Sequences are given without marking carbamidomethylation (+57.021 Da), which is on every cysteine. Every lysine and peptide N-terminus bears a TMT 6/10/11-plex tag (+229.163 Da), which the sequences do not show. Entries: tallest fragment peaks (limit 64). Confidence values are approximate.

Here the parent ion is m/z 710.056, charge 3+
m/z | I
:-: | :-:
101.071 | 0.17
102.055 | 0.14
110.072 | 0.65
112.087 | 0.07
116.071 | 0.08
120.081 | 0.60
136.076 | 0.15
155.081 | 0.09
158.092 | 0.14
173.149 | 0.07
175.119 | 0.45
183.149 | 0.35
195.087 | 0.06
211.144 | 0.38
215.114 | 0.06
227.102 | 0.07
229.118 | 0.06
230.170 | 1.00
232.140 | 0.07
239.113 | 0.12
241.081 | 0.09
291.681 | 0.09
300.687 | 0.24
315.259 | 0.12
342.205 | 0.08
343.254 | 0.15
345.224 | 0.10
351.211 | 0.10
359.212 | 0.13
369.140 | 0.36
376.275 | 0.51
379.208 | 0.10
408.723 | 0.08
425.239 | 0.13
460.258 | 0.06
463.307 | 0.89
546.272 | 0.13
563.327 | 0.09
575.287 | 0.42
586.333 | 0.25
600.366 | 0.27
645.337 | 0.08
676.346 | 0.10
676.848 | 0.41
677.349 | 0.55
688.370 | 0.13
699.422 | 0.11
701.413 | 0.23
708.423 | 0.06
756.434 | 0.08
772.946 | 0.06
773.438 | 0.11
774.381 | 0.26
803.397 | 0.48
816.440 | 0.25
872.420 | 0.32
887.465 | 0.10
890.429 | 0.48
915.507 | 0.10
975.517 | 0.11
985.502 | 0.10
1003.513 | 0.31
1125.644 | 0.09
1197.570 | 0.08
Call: ETN[Deamidated]LDSLPLVDTHSK
Match confidence: confident, 99%
PTMs: deamidation on N3
Chemical formula: C87[13C]8H156N20[15N]2O32
Theoretical neutral mass: 2127.1465 Da
Bonds covered: 13 of 14
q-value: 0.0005
Source protein: Vimentin (VIM, P08670)
Peaks accounted for:
* 376.275 = y1
* 463.307 = y2
* 600.366 = y3
* 300.687 = y3 2+
* 701.413 = y4
* 351.211 = y4 2+
* 816.440 = y5
* 408.723 = y5 2+
* 915.507 = y6
* 1125.644 = y8
* 563.327 = y8 2+
* 359.212 = b1
* 460.258 = b2
* 575.287 = b3
* 688.370 = b4
* 803.397 = b5
* 890.429 = b6
* 1003.513 = b7
* 291.681 = y3-H2O 2+
* 342.205 = y4-H2O 2+
* 872.420 = b6-H2O
* 985.502 = b7-H2O
* 975.517 = a7
* 183.149 = int LP-CO
* 211.144 = int LP
* 229.118 = int N[Deamidated]L
* 239.113 = int TH
* 425.239 = int PLVD
* 102.055 = imm(E)
* 110.072 = imm(H)
* 230.170 = tag ion

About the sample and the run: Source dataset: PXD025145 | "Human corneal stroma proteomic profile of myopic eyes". The sample under study is from Homo sapiens. Cross-sectional case-control study comparing the corneal stroma proteome of eyes with low versus high myopia, using lenticules removed during small incision lenticule extraction surgery. Nine eyes per group were pooled into three mixtures per group, labelled with TMT and analysed together in one multiplex split into fractions; key proteins were validated by PRM. Sample conditions: run type: fraction series; material: corneal stroma tissue (surgical lenticule); clinical group: myopia; tmt channels: low myopia (3 pools) and high myopia (3 pools); fraction: fraction 5. The peptides result from digestion with trypsin. Fragment spectra were generated by HCD and measured on Q Exactive.